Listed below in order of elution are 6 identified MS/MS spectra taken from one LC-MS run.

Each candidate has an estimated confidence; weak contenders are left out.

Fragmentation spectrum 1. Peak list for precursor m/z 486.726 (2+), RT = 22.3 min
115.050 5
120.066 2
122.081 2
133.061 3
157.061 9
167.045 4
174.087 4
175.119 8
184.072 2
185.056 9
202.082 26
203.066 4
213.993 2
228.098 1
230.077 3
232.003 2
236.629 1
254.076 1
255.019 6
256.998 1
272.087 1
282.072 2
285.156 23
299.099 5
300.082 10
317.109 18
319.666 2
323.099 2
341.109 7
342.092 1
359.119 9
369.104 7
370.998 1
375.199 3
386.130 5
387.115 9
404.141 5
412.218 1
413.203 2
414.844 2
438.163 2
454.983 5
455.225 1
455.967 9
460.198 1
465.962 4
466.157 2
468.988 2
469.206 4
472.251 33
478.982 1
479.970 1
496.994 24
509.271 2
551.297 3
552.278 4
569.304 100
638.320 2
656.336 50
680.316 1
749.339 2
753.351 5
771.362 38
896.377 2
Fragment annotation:
- 175.119: y1
- 375.199: y3
- 472.251: y4
- 236.629: y4++
- 569.304: y5
- 285.156: y5++
- 656.336: y6
- 771.362: y7
- 202.082: b2
- 317.109: b3
- 404.141: b4
- 455.225: y4-NH3
- 551.297: y5-H2O
- 552.278: y5-NH3
- 638.320: y6-H2O
- 319.666: y6-H2O++
- 753.351: y7-H2O
- 184.072: b2-H2O
- 185.056: b2-NH3
- 299.099: b3-H2O
- 300.082: b3-NH3
- 386.130: b4-H2O
- 387.115: b4-NH3
- 174.087: a2
- 203.066: internal DS
- 230.077: internal ND
Plausible peptides:
  SNDSPPAER | 90%

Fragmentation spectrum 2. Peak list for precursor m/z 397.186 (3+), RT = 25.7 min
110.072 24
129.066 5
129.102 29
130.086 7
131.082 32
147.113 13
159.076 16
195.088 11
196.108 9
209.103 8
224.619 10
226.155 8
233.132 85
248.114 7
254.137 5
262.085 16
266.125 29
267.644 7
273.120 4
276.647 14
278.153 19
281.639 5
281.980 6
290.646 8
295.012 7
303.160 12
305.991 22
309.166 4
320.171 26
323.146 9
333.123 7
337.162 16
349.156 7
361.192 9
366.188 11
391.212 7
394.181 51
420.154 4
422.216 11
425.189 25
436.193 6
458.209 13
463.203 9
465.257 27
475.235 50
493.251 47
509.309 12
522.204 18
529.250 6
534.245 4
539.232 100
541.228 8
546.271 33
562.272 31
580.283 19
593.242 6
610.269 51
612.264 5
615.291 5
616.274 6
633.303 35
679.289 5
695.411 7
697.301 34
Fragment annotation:
- 147.113: y1
- 278.153: y2
- 425.189: y3
- 539.232: y4
- 610.269: y5
- 697.301: y6
- 349.156: y6++
- 129.066: b2
- 266.125: b3
- 337.162: b4
- 394.181: b5
- 493.251: b6
- 580.283: b7
- 290.646: b7++
- 129.102: y1-H2O
- 130.086: y1-NH3
- 361.192: y3-CH4SO
- 475.235: y4-CH4SO
- 522.204: y4-NH3
- 546.271: y5-CH4SO
- 593.242: y5-NH3
- 633.303: y6-CH4SO
- 679.289: y6-H2O
- 248.114: b3-H2O
- 562.272: b7-H2O
- 281.639: b7-H2O++
- 309.166: a4
- 366.188: a5
- 465.257: a6
- 131.082: internal SA-CO
- 159.076: internal SA
- 195.088: internal GH
- 209.103: internal HA
- 262.085: internal NM(ox)
- 273.120: internal SAN
- 323.146: internal GHAG
- 333.123: internal ANM(ox)
- 420.154: internal SANM(ox)
- 110.072: imm. H
Plausible peptides:
  AGHAGVSANM(ox)MK | 90%
  AGHAGVSANMM(ox)K | 10%
The fragments leave the site open.

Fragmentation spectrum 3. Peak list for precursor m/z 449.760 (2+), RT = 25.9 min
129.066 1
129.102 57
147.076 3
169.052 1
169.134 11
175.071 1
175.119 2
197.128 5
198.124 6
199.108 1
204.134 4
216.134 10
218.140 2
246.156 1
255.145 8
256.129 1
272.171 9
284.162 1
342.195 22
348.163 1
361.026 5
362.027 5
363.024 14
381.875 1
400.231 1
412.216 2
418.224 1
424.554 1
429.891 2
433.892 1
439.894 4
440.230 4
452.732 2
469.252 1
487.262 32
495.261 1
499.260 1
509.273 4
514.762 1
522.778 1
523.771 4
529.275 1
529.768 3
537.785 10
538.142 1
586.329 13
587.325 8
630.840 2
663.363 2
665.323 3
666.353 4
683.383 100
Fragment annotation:
- 175.119: y1
- 272.171: y2
- 400.231: y3
- 487.262: y4
- 586.329: y5
- 683.383: y6
- 342.195: y6++
- 216.134: b2
- 255.145: y2-NH3
- 469.252: y4-H2O
- 666.353: y6-NH3
- 198.124: b2-H2O
- 199.108: b2-NH3
- 169.134: internal PV-CO
- 197.128: internal PV
- 284.162: internal PVS
- 412.216: internal PVSQ
- 509.273: internal PVSQP
Plausible peptides:
  SKPVSQPR | 99%

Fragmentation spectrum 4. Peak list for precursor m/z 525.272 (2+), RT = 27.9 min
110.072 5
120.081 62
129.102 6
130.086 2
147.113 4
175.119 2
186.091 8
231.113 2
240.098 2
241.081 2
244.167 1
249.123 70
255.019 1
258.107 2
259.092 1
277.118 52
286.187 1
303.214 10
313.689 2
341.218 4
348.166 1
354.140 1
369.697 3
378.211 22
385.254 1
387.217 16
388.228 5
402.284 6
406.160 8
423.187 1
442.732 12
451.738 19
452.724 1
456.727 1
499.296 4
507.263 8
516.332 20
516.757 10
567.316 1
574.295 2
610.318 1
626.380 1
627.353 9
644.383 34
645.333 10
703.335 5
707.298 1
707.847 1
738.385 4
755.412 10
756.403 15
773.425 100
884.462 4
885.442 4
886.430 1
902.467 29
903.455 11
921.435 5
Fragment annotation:
- 147.113: y1
- 303.214: y2
- 402.284: y3
- 644.383: y5
- 773.425: y6
- 387.217: y6++
- 902.467: y7
- 451.738: y7++
- 277.118: b2
- 406.160: b3
- 129.102: y1-H2O
- 130.086: y1-NH3
- 286.187: y2-NH3
- 385.254: y3-NH3
- 499.296: y4-NH3
- 627.353: y5-NH3
- 755.412: y6-H2O
- 756.403: y6-NH3
- 378.211: y6-H2O++
- 884.462: y7-H2O
- 885.442: y7-NH3
- 442.732: y7-H2O++
- 249.123: a2
- 516.757: precursor-NH3++
- 240.098: internal EQ-H2O
- 241.081: internal EE-H2O
- 258.107: internal EQ
- 259.092: internal EE
- 120.081: imm. F
Plausible peptides:
  FEEQNVRK | 99%

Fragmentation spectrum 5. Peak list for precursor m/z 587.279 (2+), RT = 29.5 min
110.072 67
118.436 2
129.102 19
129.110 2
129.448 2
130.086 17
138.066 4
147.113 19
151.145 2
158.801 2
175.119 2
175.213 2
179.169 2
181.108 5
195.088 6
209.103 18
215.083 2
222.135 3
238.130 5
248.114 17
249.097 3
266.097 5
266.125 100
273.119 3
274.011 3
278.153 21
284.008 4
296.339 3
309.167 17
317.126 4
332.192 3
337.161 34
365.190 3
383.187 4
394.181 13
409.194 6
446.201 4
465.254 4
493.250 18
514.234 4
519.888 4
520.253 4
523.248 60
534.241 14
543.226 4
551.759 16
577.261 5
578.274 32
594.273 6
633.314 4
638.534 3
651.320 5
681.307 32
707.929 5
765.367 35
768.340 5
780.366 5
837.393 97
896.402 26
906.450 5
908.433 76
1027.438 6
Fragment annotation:
- 147.113: y1
- 278.153: y2
- 409.194: y3
- 594.273: y5
- 681.307: y6
- 780.366: y7
- 837.393: y8
- 908.433: y9
- 523.248: y10++
- 551.759: y11++
- 266.125: b3
- 337.161: b4
- 394.181: b5
- 493.250: b6
- 651.320: b8
- 765.367: b9
- 383.187: b9++
- 896.402: b10
- 1027.438: b11
- 129.102: y1-H2O
- 130.086: y1-NH3
- 446.201: y9-NH3++
- 248.114: b3-H2O
- 633.314: b8-H2O
- 238.130: a3
- 309.167: a4
- 465.254: a6
- 578.274: precursor-H2O++
- 181.108: internal HA-CO
- 195.088: internal GH
- 209.103: internal HA
- 273.119: internal SAN
- 317.126: internal ANM
- 365.190: internal HAGV
- 110.072: imm. H
Plausible peptides:
  AGHAGVSANMMK | 99%

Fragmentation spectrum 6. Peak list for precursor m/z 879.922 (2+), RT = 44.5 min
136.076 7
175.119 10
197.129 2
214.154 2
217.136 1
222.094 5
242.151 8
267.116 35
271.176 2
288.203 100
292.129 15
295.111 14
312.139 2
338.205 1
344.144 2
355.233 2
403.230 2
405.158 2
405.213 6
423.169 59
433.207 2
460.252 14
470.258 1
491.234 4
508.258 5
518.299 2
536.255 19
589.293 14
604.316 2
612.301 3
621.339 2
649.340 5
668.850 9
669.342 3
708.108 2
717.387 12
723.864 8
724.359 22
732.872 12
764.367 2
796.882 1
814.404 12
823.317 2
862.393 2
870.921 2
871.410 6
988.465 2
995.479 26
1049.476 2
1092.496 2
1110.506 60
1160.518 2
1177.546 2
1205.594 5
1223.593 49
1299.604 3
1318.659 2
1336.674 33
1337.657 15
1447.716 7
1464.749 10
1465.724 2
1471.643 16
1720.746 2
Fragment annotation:
- 175.119: y1
- 288.203: y2
- 403.230: y3
- 460.252: y4
- 589.293: y5
- 717.387: y6
- 995.479: y8
- 1110.506: y9
- 1223.593: y10
- 612.301: y10++
- 1336.674: y11
- 1464.749: y12
- 732.872: y12++
- 814.404: y13++
- 295.111: b2
- 423.169: b3
- 536.255: b4
- 649.340: b5
- 764.367: b6
- 1299.604: b10
- 1471.643: b12
- 271.176: y2-NH3
- 1092.496: y9-H2O
- 1205.594: y10-H2O
- 1318.659: y11-H2O
- 1447.716: y12-NH3
- 723.864: y12-H2O++
- 724.359: y12-NH3++
- 405.158: b3-H2O
- 267.116: a2
- 508.258: a4
- 621.339: a5
- 870.921: precursor-H2O++
- 871.410: precursor-NH3++
- 214.154: internal QL-CO
- 242.151: internal QL
- 292.129: internal YQ
- 344.144: internal LDD
- 355.233: internal QLL
- 405.213: internal YQL
- 470.258: internal QLLD
- 518.299: internal YQLL
- 136.076: imm. Y
Plausible peptides:
  MYQLLDDYKEGDLR | 99%

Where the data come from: The sample was obtained from Homo sapiens. Which fragmentation method? HCD.